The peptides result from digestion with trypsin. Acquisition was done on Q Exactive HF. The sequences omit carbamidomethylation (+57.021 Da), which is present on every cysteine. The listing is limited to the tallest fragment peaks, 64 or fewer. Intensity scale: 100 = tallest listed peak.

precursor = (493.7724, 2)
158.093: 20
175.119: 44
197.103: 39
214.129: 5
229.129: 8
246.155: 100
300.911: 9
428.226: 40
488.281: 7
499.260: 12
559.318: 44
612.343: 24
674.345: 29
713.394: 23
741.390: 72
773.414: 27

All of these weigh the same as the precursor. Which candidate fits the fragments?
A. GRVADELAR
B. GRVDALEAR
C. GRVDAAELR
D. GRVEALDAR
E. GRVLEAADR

Final answer: B, GRVDALEAR.

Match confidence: near certain, 99%
What each peak is: 246.155 = y2; 741.390 = b7; 559.318 = y5; 175.119 = y1; 428.226 = b4; 197.103 = b2-NH3; 674.345 = y6; 773.414 = y7; 612.343 = b6; 713.394 = a7; 158.093 = y1-NH3; 499.260 = b5; 229.129 = y2-NH3; 488.281 = y4; 214.129 = b2